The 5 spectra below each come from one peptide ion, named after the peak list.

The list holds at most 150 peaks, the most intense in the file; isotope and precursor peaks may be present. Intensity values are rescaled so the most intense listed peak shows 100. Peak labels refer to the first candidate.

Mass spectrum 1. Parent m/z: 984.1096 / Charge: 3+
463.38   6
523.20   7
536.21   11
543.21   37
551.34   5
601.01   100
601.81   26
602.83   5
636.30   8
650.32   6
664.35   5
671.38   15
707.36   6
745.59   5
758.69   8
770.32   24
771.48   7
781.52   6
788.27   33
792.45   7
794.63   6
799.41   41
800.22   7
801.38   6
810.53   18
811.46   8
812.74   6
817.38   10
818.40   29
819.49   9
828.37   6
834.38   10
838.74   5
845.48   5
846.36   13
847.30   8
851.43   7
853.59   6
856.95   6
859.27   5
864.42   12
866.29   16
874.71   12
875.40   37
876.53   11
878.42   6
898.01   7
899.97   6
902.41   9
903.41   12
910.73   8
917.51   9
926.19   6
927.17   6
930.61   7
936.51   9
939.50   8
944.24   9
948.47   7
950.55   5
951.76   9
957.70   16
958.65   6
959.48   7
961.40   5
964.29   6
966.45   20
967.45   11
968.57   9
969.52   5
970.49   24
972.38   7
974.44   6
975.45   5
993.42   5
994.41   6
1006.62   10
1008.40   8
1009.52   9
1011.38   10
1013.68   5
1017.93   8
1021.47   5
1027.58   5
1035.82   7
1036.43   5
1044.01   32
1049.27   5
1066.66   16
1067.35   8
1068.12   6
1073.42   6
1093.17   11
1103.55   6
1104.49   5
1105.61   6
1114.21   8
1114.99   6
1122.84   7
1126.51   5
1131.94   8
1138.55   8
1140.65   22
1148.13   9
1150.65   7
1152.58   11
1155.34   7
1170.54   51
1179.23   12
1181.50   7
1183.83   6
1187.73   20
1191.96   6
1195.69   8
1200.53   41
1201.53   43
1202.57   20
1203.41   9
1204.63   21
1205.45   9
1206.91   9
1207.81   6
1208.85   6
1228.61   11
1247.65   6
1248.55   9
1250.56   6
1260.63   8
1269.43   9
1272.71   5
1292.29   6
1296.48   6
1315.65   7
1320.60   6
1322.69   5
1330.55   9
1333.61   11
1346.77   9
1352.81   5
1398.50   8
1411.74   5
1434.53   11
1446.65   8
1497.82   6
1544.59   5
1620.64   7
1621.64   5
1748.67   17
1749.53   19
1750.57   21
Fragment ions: y5 = 543.21, y6 = 671.38, y7 = 818.40, y8 = 917.51, y10 = 1103.55, y15^2 = 834.38, y19^2 = 1044.01, y22^2 = 1187.73, y23^2 = 1269.43, b6 = 664.35, b8 = 864.42, b9 = 1011.38, b21^2 = 1140.65, b22^2 = 1204.63, y11-H2O = 1200.53, y11-NH3 = 1201.53, b8-H2O = 846.36, b9-H2O = 993.42, b19-H2O^2 = 1008.40, y18^2 or y9-H2O = 970.49, b22-H2O^2 or b11-NH3 = 1195.69, y7 isotope = 819.49, y11-NH3 isotope = 1202.57
Proposed sequence: GNELYSTVFSNAGYDNDDAVFQPSSPR 0.90
Calculated mass: 2949.3053 Da
Error: +0.6 ppm
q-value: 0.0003
Residues the ladder does not order: G1-L4, T7-V8, S10-A12, G13-D17, D18-A19, P23-R27

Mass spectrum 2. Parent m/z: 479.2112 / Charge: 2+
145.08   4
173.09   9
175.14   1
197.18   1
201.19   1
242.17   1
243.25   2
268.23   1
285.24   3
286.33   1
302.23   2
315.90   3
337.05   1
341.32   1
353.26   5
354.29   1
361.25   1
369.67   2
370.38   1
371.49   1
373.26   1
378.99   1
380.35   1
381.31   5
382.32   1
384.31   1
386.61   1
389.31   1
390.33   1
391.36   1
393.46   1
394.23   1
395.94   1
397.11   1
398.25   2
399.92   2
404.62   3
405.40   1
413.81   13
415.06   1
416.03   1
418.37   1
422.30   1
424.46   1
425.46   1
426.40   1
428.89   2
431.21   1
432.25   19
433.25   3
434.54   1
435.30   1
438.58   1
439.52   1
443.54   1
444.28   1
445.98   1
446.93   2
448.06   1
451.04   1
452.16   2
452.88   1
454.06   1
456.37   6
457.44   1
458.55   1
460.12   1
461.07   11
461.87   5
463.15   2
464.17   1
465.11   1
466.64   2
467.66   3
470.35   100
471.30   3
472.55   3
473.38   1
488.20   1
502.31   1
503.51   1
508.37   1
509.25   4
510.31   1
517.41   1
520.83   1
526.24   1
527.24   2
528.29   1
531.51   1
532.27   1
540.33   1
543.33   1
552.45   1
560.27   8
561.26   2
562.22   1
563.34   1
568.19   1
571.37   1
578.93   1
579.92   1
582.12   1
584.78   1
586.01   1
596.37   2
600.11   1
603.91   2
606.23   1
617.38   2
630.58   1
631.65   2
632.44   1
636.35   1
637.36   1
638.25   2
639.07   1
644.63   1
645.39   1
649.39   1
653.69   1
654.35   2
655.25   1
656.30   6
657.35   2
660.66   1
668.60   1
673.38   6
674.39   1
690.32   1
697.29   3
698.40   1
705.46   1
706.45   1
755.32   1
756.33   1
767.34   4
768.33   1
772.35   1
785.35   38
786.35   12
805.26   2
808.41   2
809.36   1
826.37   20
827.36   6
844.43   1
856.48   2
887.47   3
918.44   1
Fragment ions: y5 = 656.30, y6 = 785.35, b2 = 173.09, b6 = 697.29, b7 = 826.37, b7^2 = 413.81, y4-H2O = 509.25, y6-H2O = 767.34, a2 = 145.08, precursor-H2O^2 = 470.35, y4-H2O isotope = 510.31, y5 isotope = 657.35, b6 isotope = 698.40, y6-H2O isotope = 768.33, y6 isotope = 786.35, b7 isotope = 827.36
Proposed sequence: TAEEHEEL 0.99
Calculated mass: 956.4087 Da
Error: -0.9 ppm
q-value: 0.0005
Residues the ladder does not order: T1-A2, E4-E6

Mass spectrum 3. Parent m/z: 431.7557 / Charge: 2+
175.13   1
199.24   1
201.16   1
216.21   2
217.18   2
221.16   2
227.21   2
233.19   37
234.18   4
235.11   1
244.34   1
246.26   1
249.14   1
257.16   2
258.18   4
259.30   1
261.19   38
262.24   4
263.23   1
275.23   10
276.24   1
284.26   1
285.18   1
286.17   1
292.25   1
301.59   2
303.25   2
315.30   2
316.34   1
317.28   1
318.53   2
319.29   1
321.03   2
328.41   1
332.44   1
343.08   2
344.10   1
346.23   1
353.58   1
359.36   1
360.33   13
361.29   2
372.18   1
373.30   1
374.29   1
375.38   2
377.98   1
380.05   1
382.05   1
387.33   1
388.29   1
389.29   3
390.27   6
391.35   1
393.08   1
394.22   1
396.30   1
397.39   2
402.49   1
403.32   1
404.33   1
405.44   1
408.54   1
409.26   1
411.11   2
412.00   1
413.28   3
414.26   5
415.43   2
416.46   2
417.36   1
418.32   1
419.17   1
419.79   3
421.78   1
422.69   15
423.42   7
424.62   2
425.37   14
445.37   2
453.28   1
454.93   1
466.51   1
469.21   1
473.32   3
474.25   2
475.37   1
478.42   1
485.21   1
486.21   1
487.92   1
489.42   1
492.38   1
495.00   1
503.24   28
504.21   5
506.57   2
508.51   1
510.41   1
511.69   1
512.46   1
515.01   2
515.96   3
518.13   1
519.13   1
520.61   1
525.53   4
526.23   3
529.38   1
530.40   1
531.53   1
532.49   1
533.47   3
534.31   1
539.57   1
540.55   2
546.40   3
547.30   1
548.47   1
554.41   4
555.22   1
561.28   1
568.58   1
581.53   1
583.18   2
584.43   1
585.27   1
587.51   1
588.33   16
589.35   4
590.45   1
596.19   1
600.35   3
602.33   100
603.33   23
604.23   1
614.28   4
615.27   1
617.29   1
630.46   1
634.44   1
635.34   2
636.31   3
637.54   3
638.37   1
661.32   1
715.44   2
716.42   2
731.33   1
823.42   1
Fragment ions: y2 = 275.23, y3 = 390.27, y4 = 503.24, y5 = 602.33, y6 = 715.44, b2 = 261.19, b3 = 360.33, b4 = 473.32, b5 = 588.33, y2-H2O = 257.16, y2-NH3 = 258.18, a2 = 233.19, precursor-H2O^2 = 422.69, b3 isotope = 361.29, y3 isotope = 391.35, y4 isotope = 504.21, b5 isotope = 589.35, y5 isotope = 603.33
Proposed sequence: FLVLDQK 0.99
Calculated mass: 861.4960 Da
Error: +1.0 ppm
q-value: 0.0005
Residues the ladder does not order: Q6-K7

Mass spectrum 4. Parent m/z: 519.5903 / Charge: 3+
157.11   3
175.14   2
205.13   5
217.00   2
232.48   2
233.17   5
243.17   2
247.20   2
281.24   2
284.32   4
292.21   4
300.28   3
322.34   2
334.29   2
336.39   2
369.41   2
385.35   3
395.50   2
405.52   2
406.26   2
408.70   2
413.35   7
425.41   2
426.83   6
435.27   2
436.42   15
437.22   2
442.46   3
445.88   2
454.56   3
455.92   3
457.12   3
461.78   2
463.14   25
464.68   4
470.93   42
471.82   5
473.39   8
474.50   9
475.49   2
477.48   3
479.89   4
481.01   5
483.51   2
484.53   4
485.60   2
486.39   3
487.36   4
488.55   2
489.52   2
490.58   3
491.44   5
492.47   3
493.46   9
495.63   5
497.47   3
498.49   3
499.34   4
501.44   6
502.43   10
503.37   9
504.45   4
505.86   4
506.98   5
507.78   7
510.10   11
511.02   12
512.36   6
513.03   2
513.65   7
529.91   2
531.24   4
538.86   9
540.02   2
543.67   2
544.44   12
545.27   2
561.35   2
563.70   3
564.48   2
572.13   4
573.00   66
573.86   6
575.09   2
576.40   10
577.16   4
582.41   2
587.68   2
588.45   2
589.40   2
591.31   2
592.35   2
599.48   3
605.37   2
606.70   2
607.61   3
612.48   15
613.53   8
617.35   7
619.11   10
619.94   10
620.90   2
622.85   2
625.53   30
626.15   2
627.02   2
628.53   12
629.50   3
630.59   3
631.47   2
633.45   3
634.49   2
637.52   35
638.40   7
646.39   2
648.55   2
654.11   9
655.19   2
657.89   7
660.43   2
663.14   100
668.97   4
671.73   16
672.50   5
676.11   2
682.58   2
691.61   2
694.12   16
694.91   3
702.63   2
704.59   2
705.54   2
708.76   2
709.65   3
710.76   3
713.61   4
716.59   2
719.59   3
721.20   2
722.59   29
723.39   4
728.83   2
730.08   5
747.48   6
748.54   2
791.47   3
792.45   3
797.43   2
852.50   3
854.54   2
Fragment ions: y8^2 = 470.93, y9^2 = 544.44, y10^2 = 573.00, y11^2 = 637.52, y12^2 = 694.12, y12^3 = 463.14, y13^2 = 722.59, b6 = 617.35, b12^2 = 663.14, y11-H2O^2 = 628.53
Proposed sequence: LGLEGFPTC(+57.02)NVHGR 0.98
Calculated mass: 1555.7565 Da
Error: -4.8 ppm
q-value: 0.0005
Residues the ladder does not order: P7-H12, G13-R14

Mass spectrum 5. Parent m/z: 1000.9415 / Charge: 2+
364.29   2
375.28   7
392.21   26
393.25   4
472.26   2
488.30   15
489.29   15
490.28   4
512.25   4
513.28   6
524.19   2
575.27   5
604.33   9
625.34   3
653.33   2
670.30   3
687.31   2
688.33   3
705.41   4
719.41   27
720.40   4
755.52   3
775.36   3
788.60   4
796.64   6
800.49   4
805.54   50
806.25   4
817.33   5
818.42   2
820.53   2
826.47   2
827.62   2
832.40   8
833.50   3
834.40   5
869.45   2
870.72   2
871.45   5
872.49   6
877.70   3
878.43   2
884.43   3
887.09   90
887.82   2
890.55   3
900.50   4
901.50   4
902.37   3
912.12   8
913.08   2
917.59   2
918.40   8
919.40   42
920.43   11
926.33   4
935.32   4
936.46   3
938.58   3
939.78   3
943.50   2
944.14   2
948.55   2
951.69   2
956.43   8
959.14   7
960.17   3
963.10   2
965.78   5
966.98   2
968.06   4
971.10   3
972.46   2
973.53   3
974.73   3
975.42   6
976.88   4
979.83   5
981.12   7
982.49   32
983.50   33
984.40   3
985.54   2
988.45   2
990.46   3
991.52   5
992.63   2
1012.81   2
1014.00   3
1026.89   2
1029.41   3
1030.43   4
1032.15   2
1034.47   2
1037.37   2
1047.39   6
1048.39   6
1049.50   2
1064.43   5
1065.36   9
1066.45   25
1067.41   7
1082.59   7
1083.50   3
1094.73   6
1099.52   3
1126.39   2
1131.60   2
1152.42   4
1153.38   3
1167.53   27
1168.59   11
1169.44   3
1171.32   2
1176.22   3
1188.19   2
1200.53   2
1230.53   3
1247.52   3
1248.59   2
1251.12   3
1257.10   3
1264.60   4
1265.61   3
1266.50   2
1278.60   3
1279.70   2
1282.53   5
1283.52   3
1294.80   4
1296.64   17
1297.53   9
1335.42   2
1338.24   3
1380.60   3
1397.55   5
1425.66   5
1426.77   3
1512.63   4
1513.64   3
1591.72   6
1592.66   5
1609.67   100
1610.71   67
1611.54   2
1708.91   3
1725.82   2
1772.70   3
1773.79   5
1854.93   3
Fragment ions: y3 = 375.28, y4 = 490.28, y5 = 604.33, y6 = 719.41, y7 = 832.40, y8 = 919.40, y9 = 1066.45, y10 = 1167.53, y11 = 1296.64, y12 = 1425.66, y13 = 1512.63, y14 = 1609.67, y14^2 = 805.54, y15^2 = 887.09, b3 = 392.21, b4 = 489.29, b7 = 834.40, b8 = 935.32, b11 = 1282.53, b12 = 1397.55, b15 = 1725.82, y8-H2O = 901.50, y11-H2O = 1278.60, y14-H2O = 1591.72, b6-H2O = 687.31, b6-NH3 = 688.33, b7-NH3 = 817.33, b8-NH3 = 918.40, b9-H2O = 1064.43, b9-NH3 = 1065.36, b10-NH3 = 1152.42, b11-H2O = 1264.60, b12-NH3 = 1380.60, b3 isotope = 393.25, y6 isotope = 720.40, b7-NH3 isotope = 818.42, y7 isotope = 833.50, y8 isotope = 920.43, y9 isotope = 1067.41, b10-NH3 isotope = 1153.38, y10 isotope = 1168.59, y11-H2O isotope = 1279.70, b11 isotope = 1283.52, y11 isotope = 1297.53, y12 isotope = 1426.77, y13 isotope = 1513.64, y14 isotope = 1610.71
Proposed sequence: NNYPSEETFSLDNDVEK 0.99
Calculated mass: 1999.8647 Da
Error: +1.9 ppm
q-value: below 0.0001
Residues the ladder does not order: E16-K17

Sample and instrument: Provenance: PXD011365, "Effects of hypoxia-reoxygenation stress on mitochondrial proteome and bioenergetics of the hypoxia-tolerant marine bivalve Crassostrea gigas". Source species: Magallana gigas. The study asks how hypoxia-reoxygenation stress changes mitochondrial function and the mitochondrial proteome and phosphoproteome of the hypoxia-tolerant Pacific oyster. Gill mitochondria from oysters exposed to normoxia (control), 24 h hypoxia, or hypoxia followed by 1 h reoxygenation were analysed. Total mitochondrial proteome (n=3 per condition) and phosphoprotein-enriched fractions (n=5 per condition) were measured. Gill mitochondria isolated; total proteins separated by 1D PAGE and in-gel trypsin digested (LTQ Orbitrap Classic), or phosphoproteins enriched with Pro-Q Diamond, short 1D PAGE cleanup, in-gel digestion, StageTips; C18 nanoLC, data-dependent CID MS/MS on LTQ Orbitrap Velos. The peptides result from digestion with trypsin. The fragment scans are low resolution (about ±0.5 m/z).